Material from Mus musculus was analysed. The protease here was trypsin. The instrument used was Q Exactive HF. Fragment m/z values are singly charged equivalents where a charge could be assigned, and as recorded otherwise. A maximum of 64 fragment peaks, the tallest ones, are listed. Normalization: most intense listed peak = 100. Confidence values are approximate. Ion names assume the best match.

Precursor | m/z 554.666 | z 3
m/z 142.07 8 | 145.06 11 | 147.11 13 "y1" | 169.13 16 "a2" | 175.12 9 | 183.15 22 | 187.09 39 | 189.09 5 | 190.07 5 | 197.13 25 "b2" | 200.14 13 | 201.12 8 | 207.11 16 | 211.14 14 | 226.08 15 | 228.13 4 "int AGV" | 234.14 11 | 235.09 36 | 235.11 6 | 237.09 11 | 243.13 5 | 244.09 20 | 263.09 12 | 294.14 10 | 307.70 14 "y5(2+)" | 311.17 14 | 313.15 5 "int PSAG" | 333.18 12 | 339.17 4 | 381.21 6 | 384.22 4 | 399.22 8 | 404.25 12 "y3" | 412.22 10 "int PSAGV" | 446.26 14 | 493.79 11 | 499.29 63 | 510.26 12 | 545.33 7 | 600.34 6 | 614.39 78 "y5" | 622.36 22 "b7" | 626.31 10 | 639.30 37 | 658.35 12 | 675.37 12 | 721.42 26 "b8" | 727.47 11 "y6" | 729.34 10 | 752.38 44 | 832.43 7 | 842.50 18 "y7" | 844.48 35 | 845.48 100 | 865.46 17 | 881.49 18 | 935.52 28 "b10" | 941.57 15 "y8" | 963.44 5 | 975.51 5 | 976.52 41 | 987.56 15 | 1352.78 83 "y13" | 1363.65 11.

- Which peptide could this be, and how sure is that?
  VPLPSAGVVDIPIKEK, probability 99%